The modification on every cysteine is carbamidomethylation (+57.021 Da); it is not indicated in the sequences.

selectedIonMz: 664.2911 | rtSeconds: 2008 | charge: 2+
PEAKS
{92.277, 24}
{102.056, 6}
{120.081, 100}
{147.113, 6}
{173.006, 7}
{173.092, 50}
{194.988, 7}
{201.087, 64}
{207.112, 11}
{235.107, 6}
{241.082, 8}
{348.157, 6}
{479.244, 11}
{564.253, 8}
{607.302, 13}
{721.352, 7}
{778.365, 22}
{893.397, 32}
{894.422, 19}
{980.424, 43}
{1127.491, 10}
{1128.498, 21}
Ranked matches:
1) AEFSDGNGASSSAK [almost certain]
Molecular formula: C53H82N16O24
Calculated monoisotopic mass: 1326.5688 Da
Matched intensity: 82%
Backbone bonds with an ion: 8 of 13
From protein: Diatom pyrenoid component 2 domain-containing protein (THAPSDRAFT_21081, B8BSI9)
Measured neutral mass: 1326.568 Da
Peptide ends: one end was not made by the enzyme
Residues whose order the peaks leave open: A1-E2, G8-A9, S10-A13
Fragment assignments:
y1	147.113
y5	479.244
y7	607.302
y8	721.352
y9	778.365
y10	893.397
y11	980.424
y12	1127.491
y12^2+	564.253
b2	201.087
b3	348.157
a2	173.092
int FS-CO	207.112
int FS	235.107
immonium E	102.056
immonium F	120.081

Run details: Sample details: organism: Thalassiosira pseudonana; strain: CCMP1335; material: whole cells; treatment: zinc added (no cobalt); time: log phase; medium: EDTA-buffered trace metal seawater medium. Digestion was done with trypsin. Mass spectrometer: Q Exactive.